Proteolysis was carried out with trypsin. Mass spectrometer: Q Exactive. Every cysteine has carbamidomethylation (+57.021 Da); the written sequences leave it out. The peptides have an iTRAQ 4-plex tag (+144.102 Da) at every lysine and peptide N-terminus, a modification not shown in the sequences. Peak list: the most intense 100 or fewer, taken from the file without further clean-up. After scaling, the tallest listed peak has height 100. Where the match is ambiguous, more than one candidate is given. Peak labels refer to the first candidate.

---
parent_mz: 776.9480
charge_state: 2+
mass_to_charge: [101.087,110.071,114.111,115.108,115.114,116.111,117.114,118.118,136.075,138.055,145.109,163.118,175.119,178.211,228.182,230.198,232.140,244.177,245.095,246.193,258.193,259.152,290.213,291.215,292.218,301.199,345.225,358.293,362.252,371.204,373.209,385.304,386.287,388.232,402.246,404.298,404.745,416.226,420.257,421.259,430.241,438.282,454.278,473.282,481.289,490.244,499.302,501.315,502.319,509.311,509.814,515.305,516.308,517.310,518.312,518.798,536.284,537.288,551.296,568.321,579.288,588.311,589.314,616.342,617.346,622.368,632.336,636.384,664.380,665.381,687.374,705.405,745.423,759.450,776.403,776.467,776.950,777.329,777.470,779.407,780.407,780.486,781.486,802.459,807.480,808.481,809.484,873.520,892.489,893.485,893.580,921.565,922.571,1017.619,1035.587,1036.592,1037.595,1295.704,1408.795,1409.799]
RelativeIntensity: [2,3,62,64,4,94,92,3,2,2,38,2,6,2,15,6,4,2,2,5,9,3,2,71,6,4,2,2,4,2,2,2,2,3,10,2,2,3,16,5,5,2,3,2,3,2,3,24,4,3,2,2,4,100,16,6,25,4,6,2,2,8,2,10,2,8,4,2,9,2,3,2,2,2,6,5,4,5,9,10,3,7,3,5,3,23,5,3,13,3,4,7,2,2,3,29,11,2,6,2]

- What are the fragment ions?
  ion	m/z
y1	291.215
y2	420.257
y3	517.310
y4	632.336
y5	745.423
y6	1017.619
y6²⁺	509.311
y8	1295.704
b1	258.193
b3	536.284
b4	808.481
b4²⁺	404.745
b5	921.565
b6	1036.592
b6²⁺	518.798
y2-H2O	402.246
y3-H2O	499.302
a1	230.198
a4	780.486
precursor²⁺	776.950
int KI-CO	358.293
int KI	386.287
int DK	388.232
int DKI	501.315
int YDK	551.296
int DKID	616.342
int YDKI	664.380
Y immonium	136.075
tag ion	145.109
reporter ion	114.111
reporter ion	115.108
reporter ion	115.114
reporter ion	116.111
reporter ion	117.114
reporter ion M+1	118.118
y1 M+1	292.218
y2 M+1	421.259
int DKI M+1	502.319
y6²⁺ M+1	509.814
y3 M+1	518.312
b3 M+1	537.288
int DKID M+1	617.346
int YDKI M+1	665.381
a4 M+1	781.486
b4 M+1	809.484
b5 M+1	922.571
b6 M+1	1037.595

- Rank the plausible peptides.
  LYDKIDPEK
Reliability: secure, 99%
Close rivals: none in contention

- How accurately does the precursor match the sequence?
  From the calculated m/z, 776.9510, an error of -3.8 ppm follows.

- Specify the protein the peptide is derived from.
  Acyl carrier protein, mitochondrial (Ndufab1, Q9CR21), residues 89 to 97.